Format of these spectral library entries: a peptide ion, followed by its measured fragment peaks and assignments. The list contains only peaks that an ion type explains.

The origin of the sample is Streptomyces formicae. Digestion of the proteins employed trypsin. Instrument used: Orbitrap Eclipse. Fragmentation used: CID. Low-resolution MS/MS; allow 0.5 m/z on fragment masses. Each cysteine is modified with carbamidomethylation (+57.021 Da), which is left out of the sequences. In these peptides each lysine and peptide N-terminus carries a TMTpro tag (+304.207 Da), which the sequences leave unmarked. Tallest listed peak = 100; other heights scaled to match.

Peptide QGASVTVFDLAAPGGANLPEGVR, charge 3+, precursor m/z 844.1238
533.7	25	y11²⁺
557.3	32	y5
558.2	10	y5 isotope
569.3	9	y12²⁺
662.4	22	b10²⁺
670.3	4	y6
688.4	2	b11-H2O²⁺
697.3	81	b11²⁺
733.4	66	b12²⁺
747.5	3	b5
784.4	5	y7
801.0	3	b14-H2O²⁺
892.5	2	y18²⁺
912.5	8	y9
913.4	4	y9 isotope
947.5	4	b7
969.4	3	y10
988.0	53	b18²⁺
1066.5	100	y11
1067.5	70	y11 isotope
1137.6	19	y12
1138.5	14	y12 isotope
1178.6	4	b22²⁺
1208.8	3	y13
1209.6	5	b9
1210.6	3	b9 isotope
1322.7	3	b10
1393.8	7	b11
1394.7	5	b11 isotope
1464.8	18	b12
1465.8	19	b12 isotope
Confidence: secure, 99%